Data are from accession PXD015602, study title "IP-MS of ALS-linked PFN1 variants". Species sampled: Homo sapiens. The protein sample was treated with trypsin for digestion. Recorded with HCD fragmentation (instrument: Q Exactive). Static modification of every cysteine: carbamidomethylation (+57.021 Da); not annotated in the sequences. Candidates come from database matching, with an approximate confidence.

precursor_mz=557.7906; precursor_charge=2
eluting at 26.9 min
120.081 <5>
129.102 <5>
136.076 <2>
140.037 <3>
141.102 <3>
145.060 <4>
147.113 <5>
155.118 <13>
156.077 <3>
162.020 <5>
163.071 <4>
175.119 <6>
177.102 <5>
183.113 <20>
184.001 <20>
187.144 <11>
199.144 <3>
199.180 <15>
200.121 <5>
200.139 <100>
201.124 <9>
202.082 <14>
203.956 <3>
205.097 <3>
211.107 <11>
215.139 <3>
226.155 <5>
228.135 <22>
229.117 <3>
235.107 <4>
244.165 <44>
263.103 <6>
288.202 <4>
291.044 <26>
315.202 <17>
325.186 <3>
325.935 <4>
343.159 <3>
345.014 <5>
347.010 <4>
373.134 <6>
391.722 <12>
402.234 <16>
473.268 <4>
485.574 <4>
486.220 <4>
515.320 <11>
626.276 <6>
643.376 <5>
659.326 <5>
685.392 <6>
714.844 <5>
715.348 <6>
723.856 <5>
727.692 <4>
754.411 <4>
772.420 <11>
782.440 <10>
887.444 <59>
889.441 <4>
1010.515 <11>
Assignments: {"147.11": "y1+ +K", "244.17": "y2+ +P", "315.20": "y3+ +A", "402.23": "y4+ +S", "515.32": "y5+ +L", "643.38": "y6+ +Q", "772.42": "y7+ +E", "887.44": "y8+ +D", "228.14": "b2+ +NL", "343.16": "b3+ +D", "129.10": "y1-H2O+", "226.16": "y2-H2O+", "754.41": "y7-H2O+", "211.11": "b2-NH3+", "200.14": "a2+", "183.11": "internal-LS-H2O", "201.12": "internal-LS", "229.12": "internal-LD", "373.13": "internal-DEQ", "486.22": "internal-LDEQ"}
Peptide call: NLDEQLSAPK
Match confidence: 0.99
Alternatives: nothing close
Error: +0.0 ppm; Cleavages seen: 8 of 9; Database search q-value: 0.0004; From protein: CCR4-NOT transcription complex subunit 1 (CNOT1, A5YKK6); Species: Homo sapiens; Precursor neutral mass: 1113.567 Da; Stretches of unproven order: N1-L2